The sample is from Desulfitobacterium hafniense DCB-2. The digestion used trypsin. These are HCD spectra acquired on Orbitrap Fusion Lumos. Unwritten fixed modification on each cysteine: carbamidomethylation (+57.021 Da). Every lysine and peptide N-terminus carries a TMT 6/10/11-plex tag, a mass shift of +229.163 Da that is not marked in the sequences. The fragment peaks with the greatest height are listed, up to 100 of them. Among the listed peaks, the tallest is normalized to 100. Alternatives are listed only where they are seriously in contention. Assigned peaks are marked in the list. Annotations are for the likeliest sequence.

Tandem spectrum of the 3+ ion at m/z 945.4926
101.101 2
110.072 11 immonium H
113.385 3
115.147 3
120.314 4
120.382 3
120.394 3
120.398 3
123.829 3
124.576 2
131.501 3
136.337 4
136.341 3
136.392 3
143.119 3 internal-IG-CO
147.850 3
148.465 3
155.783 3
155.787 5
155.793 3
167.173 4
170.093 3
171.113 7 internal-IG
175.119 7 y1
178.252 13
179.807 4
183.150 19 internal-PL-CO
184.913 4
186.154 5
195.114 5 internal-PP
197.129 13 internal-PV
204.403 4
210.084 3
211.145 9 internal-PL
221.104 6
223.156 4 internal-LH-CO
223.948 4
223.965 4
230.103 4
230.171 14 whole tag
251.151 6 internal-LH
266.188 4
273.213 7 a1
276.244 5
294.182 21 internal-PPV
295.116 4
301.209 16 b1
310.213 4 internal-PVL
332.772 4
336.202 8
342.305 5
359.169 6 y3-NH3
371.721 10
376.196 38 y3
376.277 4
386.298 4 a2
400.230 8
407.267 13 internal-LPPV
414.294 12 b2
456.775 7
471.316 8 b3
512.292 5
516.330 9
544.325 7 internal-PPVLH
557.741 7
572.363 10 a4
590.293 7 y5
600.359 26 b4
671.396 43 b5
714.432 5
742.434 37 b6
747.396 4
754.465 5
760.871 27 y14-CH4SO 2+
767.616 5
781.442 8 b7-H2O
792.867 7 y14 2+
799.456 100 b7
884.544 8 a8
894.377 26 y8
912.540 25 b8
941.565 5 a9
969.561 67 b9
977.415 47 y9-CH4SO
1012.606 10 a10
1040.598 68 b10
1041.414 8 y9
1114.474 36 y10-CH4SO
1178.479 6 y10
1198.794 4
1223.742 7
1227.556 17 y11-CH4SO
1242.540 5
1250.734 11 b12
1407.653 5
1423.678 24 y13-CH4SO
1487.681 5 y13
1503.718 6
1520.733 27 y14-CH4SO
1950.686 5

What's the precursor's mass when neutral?
2833.456 Da [(m/z − 1.00728) × 3].

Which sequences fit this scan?
AIGEAAGLGAPLPPVLHM[+15.9949]GSCVDNSR
Confidence: almost certain

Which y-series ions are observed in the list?
y1, y3, y5, y8, y9, y10, y13 and y14.

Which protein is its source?
Carbon monoxide dehydrogenase (Dhaf_0882, B8FX59), residues 505 to 530.

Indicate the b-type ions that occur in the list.
b1, b2, b3, b4, b5, b6, b7, b8, b9, b10 and b12.